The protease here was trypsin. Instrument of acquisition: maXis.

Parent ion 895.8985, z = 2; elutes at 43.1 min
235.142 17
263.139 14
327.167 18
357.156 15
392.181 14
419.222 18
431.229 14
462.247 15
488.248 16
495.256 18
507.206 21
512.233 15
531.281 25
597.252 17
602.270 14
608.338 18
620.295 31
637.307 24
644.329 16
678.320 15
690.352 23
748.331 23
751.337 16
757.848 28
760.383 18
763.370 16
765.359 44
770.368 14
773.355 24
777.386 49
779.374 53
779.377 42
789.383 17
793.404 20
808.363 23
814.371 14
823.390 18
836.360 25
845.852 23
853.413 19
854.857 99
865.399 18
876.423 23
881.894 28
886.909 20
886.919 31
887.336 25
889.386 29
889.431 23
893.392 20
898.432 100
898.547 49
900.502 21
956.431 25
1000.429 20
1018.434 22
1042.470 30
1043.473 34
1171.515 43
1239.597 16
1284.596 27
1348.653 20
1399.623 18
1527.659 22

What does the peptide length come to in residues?
Residue count: 16.

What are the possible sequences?
YVEDLESGFSSDVESK [99%]

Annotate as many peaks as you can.
m/z 235.14: a2
m/z 263.14: b2
m/z 392.18: b3
m/z 507.21: b4
m/z 620.30: b5
m/z 751.34: y7
m/z 814.37: y15(2+)
m/z 836.36: b7
m/z 865.40: a8
m/z 886.91: prec-18(2+)
m/z 893.39: b8
m/z 1042.47: y10
m/z 1043.47: y10 isotope
m/z 1171.52: y11
m/z 1284.60: y12
m/z 1399.62: y13

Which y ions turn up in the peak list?
y7, y10, y11, y12, y13 and y15.

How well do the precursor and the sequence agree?
The calculated m/z comes out at 895.9020, for an error of -3.9 ppm.

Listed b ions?
b2, b3, b4, b5, b7 and b8.